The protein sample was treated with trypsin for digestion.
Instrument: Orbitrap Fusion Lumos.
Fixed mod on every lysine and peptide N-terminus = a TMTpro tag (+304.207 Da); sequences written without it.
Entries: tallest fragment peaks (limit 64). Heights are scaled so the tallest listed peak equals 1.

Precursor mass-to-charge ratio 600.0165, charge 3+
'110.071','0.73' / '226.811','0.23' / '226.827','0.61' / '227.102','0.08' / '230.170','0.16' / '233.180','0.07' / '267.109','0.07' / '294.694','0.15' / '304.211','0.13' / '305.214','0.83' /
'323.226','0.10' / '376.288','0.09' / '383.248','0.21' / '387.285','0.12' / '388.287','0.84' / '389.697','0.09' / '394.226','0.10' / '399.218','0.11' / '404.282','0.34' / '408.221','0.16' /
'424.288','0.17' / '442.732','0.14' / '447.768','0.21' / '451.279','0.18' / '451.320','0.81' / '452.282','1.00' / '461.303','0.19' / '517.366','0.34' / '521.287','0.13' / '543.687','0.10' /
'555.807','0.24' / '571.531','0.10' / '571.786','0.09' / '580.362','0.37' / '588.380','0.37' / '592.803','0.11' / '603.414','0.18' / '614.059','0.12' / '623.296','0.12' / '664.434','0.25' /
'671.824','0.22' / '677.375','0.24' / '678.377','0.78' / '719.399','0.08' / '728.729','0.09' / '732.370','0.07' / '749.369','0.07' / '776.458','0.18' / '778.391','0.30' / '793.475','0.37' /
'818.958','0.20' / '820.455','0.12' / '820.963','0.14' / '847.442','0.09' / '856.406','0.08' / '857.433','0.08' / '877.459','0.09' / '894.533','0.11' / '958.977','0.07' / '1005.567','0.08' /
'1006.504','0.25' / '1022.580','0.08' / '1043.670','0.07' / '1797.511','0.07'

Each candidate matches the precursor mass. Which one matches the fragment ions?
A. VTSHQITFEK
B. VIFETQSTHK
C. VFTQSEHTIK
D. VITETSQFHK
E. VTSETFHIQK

B
Matched ions (b and y): 3 for A, 11 for B, 2 for C, 5 for D and 2 for E.

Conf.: confident, 99%
Marked peaks: H immonium at 110.071; y(2)++ at 294.694; cleaved tag at 305.214; a(1) at 376.288; b(1) at 404.282; y(1) at 451.320; b(2) at 517.366; y(2) at 588.380; b(3) at 664.434; y(4) at 776.458; b(4) at 793.475; b(5) at 894.533; y(6) at 1005.567; b(6) at 1022.580